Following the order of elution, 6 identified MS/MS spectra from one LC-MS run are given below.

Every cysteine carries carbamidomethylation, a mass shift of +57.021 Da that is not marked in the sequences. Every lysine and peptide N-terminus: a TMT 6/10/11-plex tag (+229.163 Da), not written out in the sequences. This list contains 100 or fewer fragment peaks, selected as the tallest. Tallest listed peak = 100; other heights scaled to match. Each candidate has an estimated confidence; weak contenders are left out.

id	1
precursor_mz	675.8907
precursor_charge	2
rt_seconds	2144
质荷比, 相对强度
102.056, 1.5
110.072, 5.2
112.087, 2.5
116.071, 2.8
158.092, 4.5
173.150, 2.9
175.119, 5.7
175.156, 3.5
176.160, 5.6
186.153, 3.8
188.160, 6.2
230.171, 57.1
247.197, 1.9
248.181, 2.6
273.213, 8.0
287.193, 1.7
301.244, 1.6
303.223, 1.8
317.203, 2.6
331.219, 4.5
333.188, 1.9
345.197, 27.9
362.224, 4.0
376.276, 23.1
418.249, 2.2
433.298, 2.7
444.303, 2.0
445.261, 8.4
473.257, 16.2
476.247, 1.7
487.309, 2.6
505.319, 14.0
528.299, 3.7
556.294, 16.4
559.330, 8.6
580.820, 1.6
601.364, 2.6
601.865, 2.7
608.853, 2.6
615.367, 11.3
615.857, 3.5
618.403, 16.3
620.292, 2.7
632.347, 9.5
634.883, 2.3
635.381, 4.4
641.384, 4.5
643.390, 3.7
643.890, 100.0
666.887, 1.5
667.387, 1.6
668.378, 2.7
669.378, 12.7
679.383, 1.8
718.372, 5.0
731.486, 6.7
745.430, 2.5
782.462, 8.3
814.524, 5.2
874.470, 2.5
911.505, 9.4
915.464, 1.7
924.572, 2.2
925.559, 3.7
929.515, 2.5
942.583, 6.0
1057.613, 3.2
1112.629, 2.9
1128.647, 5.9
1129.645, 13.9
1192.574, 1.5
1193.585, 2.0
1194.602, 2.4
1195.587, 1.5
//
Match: DQM(ox)ILEK (99%)
Mods: oxidation on M3
Chemical formula: C53[13C]8H105N11[15N]2O18S
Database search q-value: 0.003
Stretches of unproven order: none
Marked peaks: imm E (102.056); tag ion (230.171); a1 (317.203); b1 (345.197); y1 (376.276); a2 (445.261); b2 (473.257); y2-18 (487.309); y2 (505.319); b3-64 (556.294); y3 (618.403); b3 (620.292); p-64(2+) (643.890); p-18(2+) (666.887); p-18(2+) 13C (667.387); b4-64 (669.378); y4 (731.486); b5-64 (782.462); y5-64 (814.524); b6-64 (911.505); y6-64 (942.583)

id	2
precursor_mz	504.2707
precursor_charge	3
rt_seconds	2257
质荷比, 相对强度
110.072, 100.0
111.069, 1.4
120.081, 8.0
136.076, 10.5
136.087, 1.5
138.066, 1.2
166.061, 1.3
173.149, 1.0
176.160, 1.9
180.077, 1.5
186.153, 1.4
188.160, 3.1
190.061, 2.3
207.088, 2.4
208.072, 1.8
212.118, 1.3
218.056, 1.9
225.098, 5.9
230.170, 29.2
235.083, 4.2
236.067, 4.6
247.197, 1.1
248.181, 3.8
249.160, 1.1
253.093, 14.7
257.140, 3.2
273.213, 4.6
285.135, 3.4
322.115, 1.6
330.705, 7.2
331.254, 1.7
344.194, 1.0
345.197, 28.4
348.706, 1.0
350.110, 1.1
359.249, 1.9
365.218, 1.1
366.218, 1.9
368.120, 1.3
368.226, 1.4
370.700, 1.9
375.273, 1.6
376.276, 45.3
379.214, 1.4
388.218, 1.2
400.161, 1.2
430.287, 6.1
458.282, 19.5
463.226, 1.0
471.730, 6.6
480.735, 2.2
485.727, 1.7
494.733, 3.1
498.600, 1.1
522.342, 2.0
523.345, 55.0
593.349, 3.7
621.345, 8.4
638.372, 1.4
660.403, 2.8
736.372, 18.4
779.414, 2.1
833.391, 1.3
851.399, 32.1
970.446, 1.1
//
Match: DLYDDHFK (99%)
Mods: only the fixed ones
Chemical formula: C64[13C]8H105N13[15N]2O20
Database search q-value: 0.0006
From protein: E3 ubiquitin-protein ligase HECTD1 (Hectd1, Q69ZR2)
Stretches of unproven order: none
Marked peaks: imm H (110.072); imm F (120.081); imm Y (136.076); internal DH-28 (225.098); tag ion (230.170); internal DH (253.093); internal HF-28 (257.140); internal HF (285.135); y3(2+) (330.705); b1 (345.197); y1-17 (359.249); internal DDH (368.120); y1 (376.276); y4-18(2+) (379.214); y4(2+) (388.218); internal DHF (400.161); a2 (430.287); b2 (458.282); b6-18(2+) (485.727); b6(2+) (494.733); y2 (523.345); a3 (593.349); b3 (621.345); y3 (660.403); b4 (736.372); b5-18 (833.391); b5 (851.399); b6-18 (970.446)

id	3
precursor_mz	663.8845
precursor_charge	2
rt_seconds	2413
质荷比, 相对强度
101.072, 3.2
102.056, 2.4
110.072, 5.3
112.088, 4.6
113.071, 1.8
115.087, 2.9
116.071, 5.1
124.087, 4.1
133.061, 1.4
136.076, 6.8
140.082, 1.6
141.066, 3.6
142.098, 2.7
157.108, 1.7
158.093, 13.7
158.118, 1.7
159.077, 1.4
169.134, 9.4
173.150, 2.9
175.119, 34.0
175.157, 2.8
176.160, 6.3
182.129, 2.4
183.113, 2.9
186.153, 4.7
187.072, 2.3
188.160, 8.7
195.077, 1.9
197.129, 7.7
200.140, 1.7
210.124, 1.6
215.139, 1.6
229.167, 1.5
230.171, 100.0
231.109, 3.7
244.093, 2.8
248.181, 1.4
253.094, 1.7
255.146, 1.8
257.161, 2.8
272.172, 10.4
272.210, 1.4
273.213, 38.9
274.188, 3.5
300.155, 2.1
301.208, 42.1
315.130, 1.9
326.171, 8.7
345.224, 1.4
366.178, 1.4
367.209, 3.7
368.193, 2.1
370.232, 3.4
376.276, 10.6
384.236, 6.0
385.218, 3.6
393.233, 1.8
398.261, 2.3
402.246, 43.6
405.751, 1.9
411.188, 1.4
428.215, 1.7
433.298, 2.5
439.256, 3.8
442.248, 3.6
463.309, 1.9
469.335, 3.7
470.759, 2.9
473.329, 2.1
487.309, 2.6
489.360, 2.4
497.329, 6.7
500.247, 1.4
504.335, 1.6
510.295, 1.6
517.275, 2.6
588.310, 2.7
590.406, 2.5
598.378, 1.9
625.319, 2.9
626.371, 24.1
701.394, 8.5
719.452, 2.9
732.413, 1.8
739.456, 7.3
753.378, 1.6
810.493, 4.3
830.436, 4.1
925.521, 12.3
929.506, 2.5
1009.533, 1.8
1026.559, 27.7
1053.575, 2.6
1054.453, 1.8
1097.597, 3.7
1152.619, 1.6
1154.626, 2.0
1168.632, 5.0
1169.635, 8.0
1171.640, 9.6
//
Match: APVELADQVR (99%)
Mods: only the fixed ones
Chemical formula: C55[13C]4H100N15[15N]O18
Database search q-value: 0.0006
From protein: Limbin (Evc2, Q8K1G2)
Stretches of unproven order: none
Marked peaks: imm Q (101.072); imm E (102.056); imm R-17 (112.088); y1-18 (157.108); y1-17 (158.093); internal AD-28 (159.077); internal PV-28 (169.134); y1 (175.119); internal AD (187.072); internal PV (197.129); tag ion (230.171); internal DQ (244.093); y2-17 (257.161); a1 (273.213); y2 (274.188); internal LAD (300.155); b1 (301.208); internal ADQ (315.130); internal PVE (326.171); y3-18 (384.236); y3-17 (385.218); b2 (398.261); y3 (402.246); internal LADQ (428.215); internal PVEL (439.256); a3 (469.335); b3 (497.329); y4-17 (500.247); internal PVELA (510.295); y4 (517.275); y5 (588.310); a4 (598.378); internal PVELAD (625.319); b4 (626.371); y6 (701.394); b5 (739.456); b6 (810.493); y7 (830.436); b7 (925.521); y8 (929.506); y9-17 (1009.533); y9 (1026.559); b8 (1053.575)

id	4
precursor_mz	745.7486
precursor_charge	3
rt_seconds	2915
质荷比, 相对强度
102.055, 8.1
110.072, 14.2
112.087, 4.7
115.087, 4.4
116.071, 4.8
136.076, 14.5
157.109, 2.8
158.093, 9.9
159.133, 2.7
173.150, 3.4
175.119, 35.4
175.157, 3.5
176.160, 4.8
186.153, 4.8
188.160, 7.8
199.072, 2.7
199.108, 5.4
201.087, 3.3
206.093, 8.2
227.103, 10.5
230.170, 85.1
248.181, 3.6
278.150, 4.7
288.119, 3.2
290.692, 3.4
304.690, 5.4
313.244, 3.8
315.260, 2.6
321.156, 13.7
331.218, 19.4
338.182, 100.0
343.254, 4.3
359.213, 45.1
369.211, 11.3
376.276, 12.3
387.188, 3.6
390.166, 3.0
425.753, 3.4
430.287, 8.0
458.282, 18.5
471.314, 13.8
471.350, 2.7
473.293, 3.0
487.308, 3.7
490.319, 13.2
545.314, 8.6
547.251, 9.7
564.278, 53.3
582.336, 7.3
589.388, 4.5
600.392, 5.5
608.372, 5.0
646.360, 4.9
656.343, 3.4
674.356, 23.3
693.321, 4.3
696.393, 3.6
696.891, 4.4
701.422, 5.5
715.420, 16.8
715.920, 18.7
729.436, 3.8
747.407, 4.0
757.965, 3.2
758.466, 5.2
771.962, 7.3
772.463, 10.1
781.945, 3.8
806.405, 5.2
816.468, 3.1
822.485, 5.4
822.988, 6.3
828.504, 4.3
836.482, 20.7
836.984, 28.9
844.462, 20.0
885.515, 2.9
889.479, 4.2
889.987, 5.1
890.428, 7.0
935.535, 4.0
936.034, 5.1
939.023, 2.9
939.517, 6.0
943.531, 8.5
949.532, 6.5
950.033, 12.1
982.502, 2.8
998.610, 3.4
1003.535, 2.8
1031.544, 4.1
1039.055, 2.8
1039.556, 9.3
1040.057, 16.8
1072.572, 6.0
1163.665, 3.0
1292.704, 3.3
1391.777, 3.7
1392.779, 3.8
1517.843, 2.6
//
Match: EVSEAVVEKLEPEYR (99%)
Mods: only the fixed ones
Chemical formula: C94[13C]8H165N21[15N]2O32
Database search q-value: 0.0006
From protein: Basement membrane-specific heparan sulfate proteoglycan core protein (Hspg2, Q05793)
Stretches of unproven order: A5-V6, P12-E13
Marked peaks: imm E (102.055); imm R-17 (112.087); imm Y (136.076); y1-18 (157.109); y1-17 (158.093); y1 (175.119); internal EP-28 (199.108); internal EA (201.087); internal EP (227.103); tag ion (230.170); internal SEA (288.119); y2-17 (321.156); a1 (331.218); y2 (338.182); b1 (359.213); internal VSEA (387.188); internal PEY (390.166); a2 (430.287); b2 (458.282); internal KL (471.350); internal EK (487.308); b3 (545.314); y4-17 (547.251); y4 (564.278); y7(2+) (582.336); internal EKL (600.392); a4 (646.360); b4-18 (656.343); b4 (674.356); y5 (693.321); y9(2+) (696.393); y9(2+) 13C (696.891); b9(2+) (715.420); b9(2+) 13C (715.920); internal EKLE (729.436); b10(2+) (771.962); b10(2+) 13C (772.463); y6 (806.405); a6 (816.468); b11(2+) (836.482); b11(2+) 13C (836.984); b6 (844.462); y13(2+) (889.479); y13(2+) 13C (889.987); y14(2+) (939.023); y14(2+) 13C (939.517); b7 (943.531); b13(2+) (949.532); b13(2+) 13C (950.033); b8 (1072.572); y7 (1163.665); y8 (1292.704); y9 (1391.777); y9 13C (1392.779)

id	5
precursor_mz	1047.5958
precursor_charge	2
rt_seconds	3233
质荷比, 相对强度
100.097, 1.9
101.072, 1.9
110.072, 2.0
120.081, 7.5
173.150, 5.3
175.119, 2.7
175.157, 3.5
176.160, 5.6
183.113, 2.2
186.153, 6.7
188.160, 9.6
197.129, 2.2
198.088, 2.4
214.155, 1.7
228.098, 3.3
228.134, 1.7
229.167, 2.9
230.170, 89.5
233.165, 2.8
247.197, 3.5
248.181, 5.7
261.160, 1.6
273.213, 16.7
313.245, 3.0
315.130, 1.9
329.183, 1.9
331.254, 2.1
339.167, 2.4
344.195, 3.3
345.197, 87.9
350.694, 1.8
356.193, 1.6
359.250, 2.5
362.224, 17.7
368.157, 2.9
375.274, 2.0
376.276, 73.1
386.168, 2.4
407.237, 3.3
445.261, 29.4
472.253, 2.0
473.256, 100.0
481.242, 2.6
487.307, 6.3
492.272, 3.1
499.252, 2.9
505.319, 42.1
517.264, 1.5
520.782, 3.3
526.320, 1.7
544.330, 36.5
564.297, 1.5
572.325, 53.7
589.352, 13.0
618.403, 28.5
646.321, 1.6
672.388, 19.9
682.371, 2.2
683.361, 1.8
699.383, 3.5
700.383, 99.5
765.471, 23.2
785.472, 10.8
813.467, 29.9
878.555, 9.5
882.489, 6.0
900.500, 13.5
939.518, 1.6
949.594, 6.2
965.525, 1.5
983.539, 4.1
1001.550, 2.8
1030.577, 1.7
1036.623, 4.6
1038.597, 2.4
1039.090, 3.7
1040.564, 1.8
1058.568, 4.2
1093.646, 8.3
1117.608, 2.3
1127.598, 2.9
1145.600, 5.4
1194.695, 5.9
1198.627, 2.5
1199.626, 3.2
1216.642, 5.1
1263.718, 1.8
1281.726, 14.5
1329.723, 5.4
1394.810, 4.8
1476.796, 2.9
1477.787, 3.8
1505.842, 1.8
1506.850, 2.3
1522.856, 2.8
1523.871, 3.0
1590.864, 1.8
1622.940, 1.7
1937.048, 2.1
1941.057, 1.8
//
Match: DQVQISTGSALFIEK (99%)
Mods: only the fixed ones
Chemical formula: C88[13C]8H158N20[15N]2O29
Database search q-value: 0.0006
Stretches of unproven order: none
Marked peaks: imm Q (101.072); imm F (120.081); internal QV (228.134); tag ion (230.170); internal LF-28 (233.165); internal LF (261.160); internal QIS (329.183); b1 (345.197); internal QVQ (356.193); y1-17 (359.250); y1 (376.276); a2 (445.261); b2 (473.256); y2-18 (487.307); y2 (505.319); a3 (544.330); b3 (572.325); y3 (618.403); a4 (672.388); b4-18 (682.371); b4-17 (683.361); b4 (700.383); y4 (765.471); a5 (785.472); b5 (813.467); y5 (878.555); b6-18 (882.489); b6 (900.500); y6 (949.594); b7-18 (983.539); b7 (1001.550); a8 (1030.577); y7 (1036.623); p-18(2+) (1038.597); p-17(2+) (1039.090); b8-18 (1040.564); b8 (1058.568); y8 (1093.646); a9 (1117.608); b9-18 (1127.598); b9 (1145.600); y9 (1194.695); b10-18 (1198.627); b10-18 13C (1199.626); b10 (1216.642); y10-18 (1263.718); y10 (1281.726); b11 (1329.723); y11 (1394.810); b12 (1476.796); b12 13C (1477.787); y12-17 (1505.842); y12-17 13C (1506.850); y12 (1522.856); y12 13C (1523.871)

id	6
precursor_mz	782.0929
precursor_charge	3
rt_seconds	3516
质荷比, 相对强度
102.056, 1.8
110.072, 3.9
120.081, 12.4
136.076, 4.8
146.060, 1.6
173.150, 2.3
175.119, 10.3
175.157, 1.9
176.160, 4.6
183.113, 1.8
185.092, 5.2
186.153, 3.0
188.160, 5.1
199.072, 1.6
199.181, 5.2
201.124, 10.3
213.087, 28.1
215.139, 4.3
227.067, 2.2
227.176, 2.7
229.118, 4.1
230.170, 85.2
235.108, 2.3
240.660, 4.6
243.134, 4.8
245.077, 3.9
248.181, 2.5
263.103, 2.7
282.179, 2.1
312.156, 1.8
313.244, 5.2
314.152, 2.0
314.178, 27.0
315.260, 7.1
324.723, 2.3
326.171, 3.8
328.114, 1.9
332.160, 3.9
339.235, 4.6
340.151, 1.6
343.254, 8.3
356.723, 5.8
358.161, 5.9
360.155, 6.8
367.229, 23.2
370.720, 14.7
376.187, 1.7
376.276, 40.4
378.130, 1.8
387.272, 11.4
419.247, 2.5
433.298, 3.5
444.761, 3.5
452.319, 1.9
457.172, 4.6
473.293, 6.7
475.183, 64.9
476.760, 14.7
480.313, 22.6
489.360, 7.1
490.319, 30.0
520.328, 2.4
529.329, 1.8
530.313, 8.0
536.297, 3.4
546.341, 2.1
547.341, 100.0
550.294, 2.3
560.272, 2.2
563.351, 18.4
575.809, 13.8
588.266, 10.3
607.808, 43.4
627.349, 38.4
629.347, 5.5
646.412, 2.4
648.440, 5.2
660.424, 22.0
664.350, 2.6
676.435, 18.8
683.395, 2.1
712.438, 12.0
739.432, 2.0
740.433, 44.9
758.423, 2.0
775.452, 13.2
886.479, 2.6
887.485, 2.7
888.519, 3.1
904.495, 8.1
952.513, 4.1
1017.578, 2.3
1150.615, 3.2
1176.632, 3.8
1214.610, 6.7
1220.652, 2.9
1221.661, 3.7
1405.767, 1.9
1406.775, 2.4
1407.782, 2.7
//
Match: HLM(ox)LPDFDLLEDIGNK (99%)
Mods: oxidation on M3
Chemical formula: C100[13C]8H172N22[15N]2O31S
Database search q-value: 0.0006
From protein: X-ray repair cross-complementing protein 5 (Xrcc5, P27641)
Stretches of unproven order: none
Marked peaks: imm E (102.056); imm H (110.072); imm F (120.081); internal PD-28 (185.092); internal LL-28 (199.181); internal DL-28 (201.124); internal PD (213.087); internal LE-28 (215.139); internal ED-18 (227.067); internal LL (227.176); internal DL (229.118); tag ion (230.170); internal DF-28 (235.108); b2(2+) (240.660); internal LE (243.134); internal ED (245.077); internal DF (263.103); b3(2+) (314.178); internal LPD (326.171); a1 (339.235); internal LED-18 (340.151); internal LED (358.161); internal PDF (360.155); b1 (367.229); b4(2+) (370.720); internal FDL (376.187); y1 (376.276); internal DFD (378.130); b5(2+) (419.247); a2 (452.319); y2-17 (473.293); internal PDFD (475.183); b6(2+) (476.760); b2 (480.313); y2 (490.319); y3-18 (529.329); y3-17 (530.313); y3 (547.341); b7(2+) (550.294); b3-64 (563.351); internal PDFDL (588.266); b8(2+) (607.808); b3 (627.349); y4 (660.424); b9(2+) (664.350); b4-64 (676.435); a4 (712.438); b4 (740.433); y5-17 (758.423); y5 (775.452); y6-18 (886.479); y6-18 13C (887.485); b6-64 (888.519); y6 (904.495); b6 (952.513); y7 (1017.578); b8-64 (1150.615); b8 (1214.610)

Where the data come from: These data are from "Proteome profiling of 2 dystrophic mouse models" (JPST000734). The specimen is from Mus musculus. Conditions of this sample: strain: C57BL/6 background; material: tibialis anterior muscle; health: mixed: healthy and Duchenne muscular dystrophy models; time: 16 weeks of age; multiplexed genotypes: wild type, mdx, mdx52 (3 mice each); fraction: IEF fraction 38. Peptides were produced with trypsin as the protease. Acquisition: HCD on Q Exactive.